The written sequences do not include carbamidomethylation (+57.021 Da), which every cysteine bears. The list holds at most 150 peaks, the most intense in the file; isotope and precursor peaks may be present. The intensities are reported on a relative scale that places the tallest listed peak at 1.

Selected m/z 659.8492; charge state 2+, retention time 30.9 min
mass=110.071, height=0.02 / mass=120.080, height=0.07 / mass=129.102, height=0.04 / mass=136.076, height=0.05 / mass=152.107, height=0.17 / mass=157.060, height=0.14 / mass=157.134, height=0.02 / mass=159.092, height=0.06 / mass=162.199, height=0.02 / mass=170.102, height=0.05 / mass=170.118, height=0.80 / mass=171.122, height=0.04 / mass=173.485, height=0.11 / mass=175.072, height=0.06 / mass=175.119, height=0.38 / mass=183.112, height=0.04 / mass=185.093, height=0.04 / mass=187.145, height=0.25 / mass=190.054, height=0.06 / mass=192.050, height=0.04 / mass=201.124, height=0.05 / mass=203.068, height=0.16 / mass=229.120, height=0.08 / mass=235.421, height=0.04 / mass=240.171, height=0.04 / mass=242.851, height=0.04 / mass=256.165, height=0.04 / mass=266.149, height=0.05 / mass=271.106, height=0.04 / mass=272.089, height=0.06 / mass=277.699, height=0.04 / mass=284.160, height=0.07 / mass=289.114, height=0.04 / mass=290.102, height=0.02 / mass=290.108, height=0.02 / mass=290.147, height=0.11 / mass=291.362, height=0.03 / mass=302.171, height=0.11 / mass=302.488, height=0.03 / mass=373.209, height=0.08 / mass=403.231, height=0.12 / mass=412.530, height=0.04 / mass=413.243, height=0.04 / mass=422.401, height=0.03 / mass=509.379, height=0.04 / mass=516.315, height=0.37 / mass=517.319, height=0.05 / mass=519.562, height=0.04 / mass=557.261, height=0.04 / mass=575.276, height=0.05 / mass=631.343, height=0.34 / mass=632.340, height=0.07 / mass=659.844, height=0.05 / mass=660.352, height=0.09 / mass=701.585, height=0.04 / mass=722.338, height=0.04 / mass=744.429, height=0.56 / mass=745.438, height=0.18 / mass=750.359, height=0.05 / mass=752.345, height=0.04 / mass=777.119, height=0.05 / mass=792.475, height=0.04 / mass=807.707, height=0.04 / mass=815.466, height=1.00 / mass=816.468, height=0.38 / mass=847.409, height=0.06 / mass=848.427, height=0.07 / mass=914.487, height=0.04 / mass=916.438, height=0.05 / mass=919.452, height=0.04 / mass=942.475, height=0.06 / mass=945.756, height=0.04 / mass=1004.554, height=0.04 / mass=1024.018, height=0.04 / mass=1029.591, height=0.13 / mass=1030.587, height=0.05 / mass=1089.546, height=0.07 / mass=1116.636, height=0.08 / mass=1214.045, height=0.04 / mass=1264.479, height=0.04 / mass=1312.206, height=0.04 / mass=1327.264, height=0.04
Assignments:
175.07 → a2
175.12 → y1
201.12 → int LD-CO
203.07 → b2
229.12 → int LD
272.09 → b3-H2O
284.16 → int SK[hydroxyisobutyryl]-H2O
290.10 → b3
290.15 → y2
302.17 → int SK[hydroxyisobutyryl]
373.21 → int SK[hydroxyisobutyryl]A
403.23 → y3
413.24 → int ALDL
516.32 → y4
517.32 → y4 M+1
557.26 → b5-H2O
575.28 → b5
631.34 → y5
744.43 → y6
745.44 → y6 M+1
815.47 → y7
816.47 → y7 M+1
1029.59 → y8
1030.59 → y8 M+1
1116.64 → y9
Assignment: SDSK[hydroxyisobutyryl]ALDLLDR
Confidence: highly likely, 90%
Chemical formula: C55H95N15O22
Calculated mass: 1317.6776 Da
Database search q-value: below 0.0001
Measured neutral mass: 1317.684 Da
Order not shown by the fragments: S1-D2

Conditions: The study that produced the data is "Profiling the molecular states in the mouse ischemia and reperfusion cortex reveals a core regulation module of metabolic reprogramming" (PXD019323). The material is from Mus musculus. Peptides were generated by digestion with trypsin. Instrument: Q Exactive Plus; fragmentation: HCD.